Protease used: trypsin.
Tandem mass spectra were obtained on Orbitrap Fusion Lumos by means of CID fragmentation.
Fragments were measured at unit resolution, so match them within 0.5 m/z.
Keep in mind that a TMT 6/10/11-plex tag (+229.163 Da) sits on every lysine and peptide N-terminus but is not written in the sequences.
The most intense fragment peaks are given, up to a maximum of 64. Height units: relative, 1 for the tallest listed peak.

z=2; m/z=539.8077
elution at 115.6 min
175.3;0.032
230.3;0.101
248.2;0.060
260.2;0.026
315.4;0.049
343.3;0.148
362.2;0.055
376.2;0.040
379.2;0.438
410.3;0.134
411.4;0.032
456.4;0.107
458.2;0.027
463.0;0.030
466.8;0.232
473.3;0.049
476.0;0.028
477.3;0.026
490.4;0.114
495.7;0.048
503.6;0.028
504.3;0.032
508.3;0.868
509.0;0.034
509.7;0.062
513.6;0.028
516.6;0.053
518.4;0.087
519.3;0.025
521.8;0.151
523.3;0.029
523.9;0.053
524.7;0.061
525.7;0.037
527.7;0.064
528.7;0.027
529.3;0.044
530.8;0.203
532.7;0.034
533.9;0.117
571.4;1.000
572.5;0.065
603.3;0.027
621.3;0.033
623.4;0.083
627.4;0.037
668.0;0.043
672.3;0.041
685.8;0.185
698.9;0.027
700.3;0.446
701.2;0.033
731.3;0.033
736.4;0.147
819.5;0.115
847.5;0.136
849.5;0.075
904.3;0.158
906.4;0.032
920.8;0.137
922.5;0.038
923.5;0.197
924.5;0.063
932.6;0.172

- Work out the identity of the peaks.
  379.2 -> y3 +FGR, 508.3 -> y4 +E, 623.4 -> y5 +D, 736.4 -> y6 +I, 343.3 -> b1 +L, 456.4 -> b2 +I, 571.4 -> b3 +D, 700.3 -> b4 +E, 847.5 -> b5 +F, 362.2 -> y3-NH3, 819.5 -> a5, 530.8 -> p-H2O(2+), 572.5 -> b3 iso1, 701.2 -> b4 iso1

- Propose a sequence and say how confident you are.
  LIDEFGR
ID confidence: 0.99
Next best: nothing close

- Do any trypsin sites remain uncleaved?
  It has none.

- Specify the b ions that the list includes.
  b1, b2, b3, b4 and b5.